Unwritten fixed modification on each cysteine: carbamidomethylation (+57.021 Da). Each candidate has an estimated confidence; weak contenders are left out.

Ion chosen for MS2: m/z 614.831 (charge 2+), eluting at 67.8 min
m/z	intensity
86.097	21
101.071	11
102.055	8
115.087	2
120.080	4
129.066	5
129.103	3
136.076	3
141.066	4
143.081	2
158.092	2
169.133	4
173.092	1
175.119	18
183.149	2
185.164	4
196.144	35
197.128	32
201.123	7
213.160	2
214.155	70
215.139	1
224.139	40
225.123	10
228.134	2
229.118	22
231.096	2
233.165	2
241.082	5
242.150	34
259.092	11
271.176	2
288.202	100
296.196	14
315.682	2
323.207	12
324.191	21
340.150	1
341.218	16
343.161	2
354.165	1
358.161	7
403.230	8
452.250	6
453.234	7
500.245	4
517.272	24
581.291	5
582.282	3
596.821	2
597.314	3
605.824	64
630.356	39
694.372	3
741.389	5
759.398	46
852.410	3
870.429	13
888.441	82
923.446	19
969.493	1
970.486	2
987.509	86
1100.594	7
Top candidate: QLVEELNDLR, probability 99%
Modified residues: none; Backbone bonds with an ion: 9 of 9; Taxon: Giardia intestinalis; Neutral mass: 1227.647 Da
Peak identities: y1 175.119; y2 288.202; y3 403.230; y4 517.272; y5 630.356; y5 2+ 315.682; y6 759.398; y7 888.441; y8 987.509; y9 1100.594; b2 242.150; b3 341.218; y1-NH3 158.092; y2-NH3 271.176; y4-NH3 500.245; y6-H2O 741.389; y7-H2O 870.429; y8-H2O 969.493; y8-NH3 970.486; b2-H2O 224.139; b2-NH3 225.123; b3-H2O 323.207; b3-NH3 324.191; b4-H2O 452.250; b4-NH3 453.234; b5-H2O 581.291; b5-NH3 582.282; b6-H2O 694.372; b8-H2O 923.446; a1 101.071; a2 214.155; parent-H2O 2+ 605.824; int LV-CO 185.164; int VE-CO 201.123; int LV 213.160; int LN 228.134; int VE 229.118; int EE-CO 231.096; int EE-H2O 241.082; int EE 259.092; int VEE-H2O 340.150; int LND 343.161; int VEE 358.161; imm. L/I 86.097; imm. E 102.055

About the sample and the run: The sample under study is from Giardia lamblia ATCC 50803. Trophozoites grown to 80% confluence in TYI-S-33, PBS-washed pellets lysed in octyl glucopyranoside/6 M urea, reduced, alkylated, on-filter trypsin digest; label-free 150 min C18 reversed-phase gradient on Q Exactive Plus Orbitrap. Sample conditions: material: trophozoite cells; medium: TYI-S-33; strain: WB-C6; genotype: parental, metronidazole sensitive. Enzyme: trypsin. Fragmentation was carried out by HCD, with Q Exactive Plus as the instrument.